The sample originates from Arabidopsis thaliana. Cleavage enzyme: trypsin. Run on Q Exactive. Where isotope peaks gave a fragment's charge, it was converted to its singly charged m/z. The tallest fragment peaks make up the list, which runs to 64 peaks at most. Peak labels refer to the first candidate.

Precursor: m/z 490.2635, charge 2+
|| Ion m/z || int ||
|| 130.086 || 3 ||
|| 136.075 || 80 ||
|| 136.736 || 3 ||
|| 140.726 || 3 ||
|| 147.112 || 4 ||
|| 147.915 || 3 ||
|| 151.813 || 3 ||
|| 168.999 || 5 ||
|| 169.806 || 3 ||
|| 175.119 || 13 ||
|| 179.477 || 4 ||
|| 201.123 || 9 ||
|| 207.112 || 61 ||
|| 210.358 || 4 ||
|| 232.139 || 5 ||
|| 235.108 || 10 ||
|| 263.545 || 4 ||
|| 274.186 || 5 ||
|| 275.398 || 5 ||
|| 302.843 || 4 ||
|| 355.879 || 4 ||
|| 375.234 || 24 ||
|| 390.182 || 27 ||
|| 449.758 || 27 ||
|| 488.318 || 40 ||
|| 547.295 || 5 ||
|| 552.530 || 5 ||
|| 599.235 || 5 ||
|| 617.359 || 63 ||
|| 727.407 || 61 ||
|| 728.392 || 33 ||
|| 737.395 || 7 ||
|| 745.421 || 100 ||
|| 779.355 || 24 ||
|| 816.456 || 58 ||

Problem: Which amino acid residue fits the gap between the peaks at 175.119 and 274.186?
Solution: Peak-to-peak difference 99.067; matches valine (V), residue mass 99.068.

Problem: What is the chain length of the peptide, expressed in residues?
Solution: The peptide has 8 residues.

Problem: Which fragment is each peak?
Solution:
y1: 175.119
y2: 274.186
y3: 375.234
y4: 488.318
y5: 617.359
y6: 745.421
y7: 816.456
b2: 235.108
y6-H2O: 727.407
y6-NH3: 728.392
a2: 207.112
int(TV): 201.123
imm. Y: 136.075

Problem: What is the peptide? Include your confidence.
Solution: YAQELTVR
Confidence: confident
Runners-up: none

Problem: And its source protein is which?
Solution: Small ribosomal subunit protein mL103 (rPPR7) (At4g36680, Q9M065), residues 68 to 75; it is shared, with other genes numbering 1.

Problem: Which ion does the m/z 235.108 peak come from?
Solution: Ion b2 is the peak at m/z 235.108: the first 2 residues (YA), charge 1+.